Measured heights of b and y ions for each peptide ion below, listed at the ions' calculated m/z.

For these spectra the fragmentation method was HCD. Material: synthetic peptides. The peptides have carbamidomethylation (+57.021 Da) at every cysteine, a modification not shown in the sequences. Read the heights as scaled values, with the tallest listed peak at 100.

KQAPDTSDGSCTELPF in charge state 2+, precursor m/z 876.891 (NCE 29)
263.139 → 100 = y2
1490.643 → 10 = b14
376.223 → 7 = y3
689.283 → 7 = b13++
328.198 → 5 = b3
1377.559 → 5 = b13
745.825 → 4 = b14++
843.384 → 4 = b8
987.438 → 3 = b10
540.278 → 2 = b5
624.762 → 2 = b12++
641.325 → 2 = b6
1147.468 → 2 = b11
494.223 → 1 = b10++
728.357 → 1 = b7

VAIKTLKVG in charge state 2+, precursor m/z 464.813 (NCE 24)
427.297 → 100 = b8++
379.760 → 56 = y7++
175.108 → 53 = y2
171.113 → 45 = b2
415.279 → 41 = y8++
754.519 → 41 = b7
645.429 → 34 = y6
758.513 → 29 = y7
517.334 → 28 = y5
626.424 → 21 = b6
377.763 → 17 = b7++
284.197 → 13 = b3
303.203 → 9 = y3
513.340 → 9 = b5
829.551 → 9 = y8
416.287 → 6 = y4
323.218 → 5 = y6++
412.292 → 5 = b4

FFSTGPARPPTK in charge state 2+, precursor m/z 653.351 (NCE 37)
1011.558 → 100 = y10
823.478 → 72 = y8
766.457 → 56 = y7
442.266 → 45 = y4
924.526 → 41 = y9
295.144 → 35 = b2
383.732 → 15 = y7++
412.243 → 15 = y8++
147.113 → 9 = y1
345.213 → 9 = y3
598.367 → 9 = y5
669.404 → 7 = y6
506.283 → 6 = y10++
1158.627 → 6 = y11
382.176 → 5 = b3
462.767 → 5 = y9++
864.436 → 5 = b8
248.160 → 2 = y2
579.817 → 2 = y11++
961.489 → 2 = b9

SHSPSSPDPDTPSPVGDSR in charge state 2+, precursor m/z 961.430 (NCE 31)
1127.533 → 100 = y11
225.098 → 99 = b2
312.130 → 83 = b3
915.453 → 50 = y9
262.151 → 44 = y2
1610.729 → 31 = y16
1339.612 → 29 = y13
814.405 → 25 = y8
795.327 → 24 = b8
849.384 → 16 = y17++
630.321 → 12 = y6
805.868 → 11 = y16++
1697.761 → 11 = y17
434.199 → 9 = y4
583.247 → 8 = b6
496.215 → 5 = b5
713.826 → 5 = y14++
1007.406 → 5 = b10
1426.645 → 5 = y14
175.119 → 4 = y1
670.310 → 4 = y13++
1513.677 → 4 = y15
564.270 → 3 = y11++
717.353 → 3 = y7
917.914 → 3 = y18++
1108.454 → 3 = b11
1030.480 → 2 = y10
1242.560 → 2 = y12
1660.708 → 2 = b17

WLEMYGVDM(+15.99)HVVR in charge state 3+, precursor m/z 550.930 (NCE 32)
546.269 → 100 = y9++
928.467 → 79 = y8
772.377 → 66 = y6
464.737 → 59 = y8++
175.119 → 57 = y1
373.256 → 50 = y3
274.187 → 47 = y2
300.171 → 47 = b2
1091.530 → 47 = y9
510.315 → 46 = y4
611.789 → 37 = y10++
657.350 → 29 = y5
329.179 → 27 = y5++
676.310 → 21 = y11++
386.692 → 20 = y6++
429.213 → 20 = b3
871.445 → 19 = y7
255.661 → 14 = y4++
436.226 → 14 = y7++
732.852 → 10 = y12++
1222.571 → 9 = y10
560.254 → 1 = b4

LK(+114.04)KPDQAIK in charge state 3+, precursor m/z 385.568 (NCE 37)
147.113 → 100 = y1
671.372 → 81 = y6
260.197 → 34 = y2
331.234 → 27 = y3
459.293 → 26 = y4
484.324 → 23 = b3
574.320 → 23 = y5
799.467 → 8 = y7
400.237 → 4 = y7++

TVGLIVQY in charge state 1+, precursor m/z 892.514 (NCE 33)
371.229 → 100 = b4
258.145 → 63 = b3
484.313 → 39 = b5
201.123 → 23 = b2
310.140 → 21 = y2
409.208 → 9 = y3
583.381 → 8 = b6
522.292 → 3 = y4
711.440 → 2 = b7
182.081 → 1 = y1

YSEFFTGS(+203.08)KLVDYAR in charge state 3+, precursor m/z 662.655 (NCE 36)
409.219 → 100 = y3
736.399 → 55 = y6
623.315 → 40 = y5
380.145 → 37 = b3
524.246 → 33 = y4
251.103 → 27 = b2
175.119 → 24 = y1
864.494 → 23 = y7
527.214 → 13 = b4
246.156 → 7 = y2
432.751 → 2 = y7++
1211.627 → 2 = y9

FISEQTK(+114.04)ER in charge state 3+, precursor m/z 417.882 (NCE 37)
647.347 → 100 = y4
304.162 → 81 = y2
175.119 → 76 = y1
546.299 → 70 = y3
775.406 → 64 = y5
261.160 → 24 = b2
991.480 → 19 = y7
904.448 → 10 = y6
348.192 → 9 = b3
324.177 → 3 = y4++
388.206 → 2 = y5++
273.653 → 1 = y3++
477.234 → 1 = b4

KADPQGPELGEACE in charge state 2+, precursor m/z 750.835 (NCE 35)
308.091 → 100 = y2
315.166 → 31 = b3
540.278 → 19 = b5
597.299 → 16 = b6
823.394 → 16 = b8
936.479 → 15 = b9
1122.543 → 14 = b11
1193.580 → 14 = b12
148.060 → 12 = y1
379.128 → 12 = y3
993.500 → 10 = b10
497.254 → 5 = b10++
561.775 → 5 = b11++
200.139 → 4 = b2
468.743 → 3 = b9++
678.276 → 3 = y6
904.372 → 3 = y8
565.192 → 2 = y5
694.352 → 2 = b7
961.393 → 2 = y9
1186.505 → 2 = y11
677.309 → 1 = b13++

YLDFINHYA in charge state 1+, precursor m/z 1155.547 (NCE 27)
903.436 → 100 = b7
1066.499 → 79 = b8
390.177 → 59 = y3
504.220 → 50 = y4
764.373 → 26 = y6
879.400 → 21 = y7
539.250 → 17 = b4
392.182 → 16 = b3
652.334 → 16 = b5
617.304 → 13 = y5
766.377 → 9 = b6

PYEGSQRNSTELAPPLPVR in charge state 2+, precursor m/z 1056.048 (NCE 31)
861.468 → 100 = y16++
678.430 → 64 = y6
1433.666 → 31 = b13
175.119 → 27 = y1
862.551 → 20 = y8
371.240 → 15 = y3
1249.544 → 15 = b11
749.467 → 14 = y7
818.379 → 9 = b7
1007.521 → 9 = y18++
1179.673 → 9 = y11
1293.716 → 8 = y12
390.166 → 7 = b3
261.123 → 5 = b2
932.422 → 4 = b8
581.377 → 3 = y5
717.336 → 3 = b13++
725.412 → 3 = y13++
832.958 → 3 = y15++
925.990 → 3 = y17++
1092.641 → 3 = y10

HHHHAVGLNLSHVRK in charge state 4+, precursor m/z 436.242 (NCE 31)
275.125 → 100 = b2
502.252 → 76 = b9++
626.373 → 58 = y5
539.341 → 50 = y4
310.644 → 40 = b5++
561.841 → 34 = y10++
512.307 → 33 = y9++
412.184 → 31 = b3
388.689 → 26 = b7++
402.282 → 26 = y3
444.262 → 24 = y12+++
445.231 → 23 = b8++
270.174 → 20 = y4++
853.500 → 17 = y7
147.113 → 16 = y1
535.634 → 14 = y14+++
739.457 → 14 = y6
313.690 → 12 = y5++
489.948 → 12 = y13+++
558.794 → 12 = b10++
665.889 → 11 = y12++
303.214 → 10 = y2
549.243 → 9 = b4
360.178 → 8 = b6++
427.254 → 7 = y7++
1023.606 → 7 = y9
370.232 → 6 = y6++
483.796 → 3 = y8++
138.066 → 2 = b2++
620.280 → 2 = b5
719.348 → 2 = b6